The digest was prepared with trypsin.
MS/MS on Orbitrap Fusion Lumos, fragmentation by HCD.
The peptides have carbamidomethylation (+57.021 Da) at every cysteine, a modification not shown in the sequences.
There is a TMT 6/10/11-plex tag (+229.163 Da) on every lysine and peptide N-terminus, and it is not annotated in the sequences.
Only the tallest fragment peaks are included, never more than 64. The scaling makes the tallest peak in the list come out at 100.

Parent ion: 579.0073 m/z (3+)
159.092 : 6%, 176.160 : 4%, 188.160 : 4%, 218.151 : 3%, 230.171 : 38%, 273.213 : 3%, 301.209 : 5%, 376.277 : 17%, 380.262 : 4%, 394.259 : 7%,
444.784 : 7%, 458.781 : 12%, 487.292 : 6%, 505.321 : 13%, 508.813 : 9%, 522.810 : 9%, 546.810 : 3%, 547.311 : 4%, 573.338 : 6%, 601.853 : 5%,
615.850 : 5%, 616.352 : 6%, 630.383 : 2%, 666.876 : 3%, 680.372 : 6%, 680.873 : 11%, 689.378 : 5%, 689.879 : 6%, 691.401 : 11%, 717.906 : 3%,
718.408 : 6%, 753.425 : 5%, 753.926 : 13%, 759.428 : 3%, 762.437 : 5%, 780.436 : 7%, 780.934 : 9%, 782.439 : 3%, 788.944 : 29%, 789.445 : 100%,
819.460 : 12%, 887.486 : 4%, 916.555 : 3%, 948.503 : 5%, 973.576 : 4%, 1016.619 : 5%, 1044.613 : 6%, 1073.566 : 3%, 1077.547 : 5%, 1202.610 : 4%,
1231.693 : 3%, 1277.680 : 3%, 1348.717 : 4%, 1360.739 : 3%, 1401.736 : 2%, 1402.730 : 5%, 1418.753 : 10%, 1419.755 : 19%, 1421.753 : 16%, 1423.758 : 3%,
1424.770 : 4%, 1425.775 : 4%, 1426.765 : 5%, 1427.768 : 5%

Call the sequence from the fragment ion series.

The 3+ precursor ion, m/z 579.0073, has neutral mass 1734.000 Da.

y ions, from the C-terminus, starting at water plus a proton (19.018):
y1 376.277: +357.259 = K(+229.16)
y2 505.321: +129.044 = E
y3 691.401: +186.080 = W
y4 762.437: +71.036 = A
y5 819.460: +57.023 = G
y6 948.503: +129.043 = E
y7 1077.547: +129.044 = E
Spacing between the final y ion and MH+: 657.46 = possibly A + K(+229.16), after taking off the terminal +229.16 (order not shown)

From a start of one proton (1.007), the b ions read from the N-terminal end:
b1 301.209: +300.202 = A with the terminal +229.16
b(n) 916.555: +615.346 = residues not identified by this step
b(n) 973.576: +57.021 = G
b(n) 1044.613: +71.037 = A
Interval from the last b ion to the full peptide (MH+ less H2O): 672.38 = residues not identified by this step

Between the cleavages of b 301.209 and y 1077.547, by the precursor mass: 357.26 = K(+229.16)

The peptide comes out as AKEEGAWEK, calculated mass 1733.992 Da.

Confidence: 0.99
Peak identities: {"Imm-W": 159.092, "tag ion": 230.171, "a1+": 273.213, "b1+": 301.209, "y1+": 376.277, "b3++": 394.259, "b4++": 458.781, "b5++": 487.292, "y2+": 505.321, "b6++": 522.810, "b7++": 615.850, "internal KEE": 616.352, "b8++": 680.372, "y3+": 691.401, "y8++": 717.906, "y4+": 762.437, "y5+": 819.460, "b4+": 916.555, "y6+": 948.503, "b5+": 973.576, "a6+": 1016.619, "b6+": 1044.613, "y7+": 1077.547}